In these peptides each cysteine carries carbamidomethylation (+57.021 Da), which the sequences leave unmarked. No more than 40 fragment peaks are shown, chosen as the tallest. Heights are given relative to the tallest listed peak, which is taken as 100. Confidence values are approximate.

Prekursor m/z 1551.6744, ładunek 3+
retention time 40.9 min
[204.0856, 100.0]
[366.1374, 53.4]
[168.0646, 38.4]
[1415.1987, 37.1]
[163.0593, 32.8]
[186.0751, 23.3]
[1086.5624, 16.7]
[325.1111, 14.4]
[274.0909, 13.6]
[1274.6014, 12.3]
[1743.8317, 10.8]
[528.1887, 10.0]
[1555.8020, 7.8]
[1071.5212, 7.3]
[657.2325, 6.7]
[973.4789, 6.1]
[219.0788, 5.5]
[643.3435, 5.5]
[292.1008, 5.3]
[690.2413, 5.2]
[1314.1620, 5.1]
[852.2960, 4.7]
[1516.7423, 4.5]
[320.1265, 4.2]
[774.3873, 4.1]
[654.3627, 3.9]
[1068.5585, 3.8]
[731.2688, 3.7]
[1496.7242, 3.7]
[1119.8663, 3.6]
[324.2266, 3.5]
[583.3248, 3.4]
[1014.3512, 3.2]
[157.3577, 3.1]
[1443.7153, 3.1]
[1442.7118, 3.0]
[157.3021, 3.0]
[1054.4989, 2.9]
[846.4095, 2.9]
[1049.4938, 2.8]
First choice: M(ox)ATPLLMQALPMGALPQGPMQNATK carrying about 2027 Da of N-glycan of unsettled composition
Match probability: 90%
Matched peaks:
  168.0646 HexNAc-2H2O
  186.0751 HexNAc-H2O
  204.0856 HexNAc
  219.0788 b2
  320.1265 b3
  324.2266 int. PLL
  366.1374 HexHexNAc
  528.1887 Hex2HexNAc
  583.3248 int. PLLMQ
  643.3435 b6
  654.3627 int. PLLMQA
  774.3873 b7
  846.4095 y8
  973.4789 b9
  1054.4989 y10-NH3
  1068.5585 b10-H2O
  1071.5212 y10
  1086.5624 b10
  1415.1987 Y1++
  1442.7118 b14
  1443.7153 b14 isotope
  1516.7423 Y2++
  1555.8020 b15

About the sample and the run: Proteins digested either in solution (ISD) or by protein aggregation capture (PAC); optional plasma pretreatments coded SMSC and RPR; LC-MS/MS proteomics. Proteins were proteolysed with trypsin. Fragmentation used: HCD.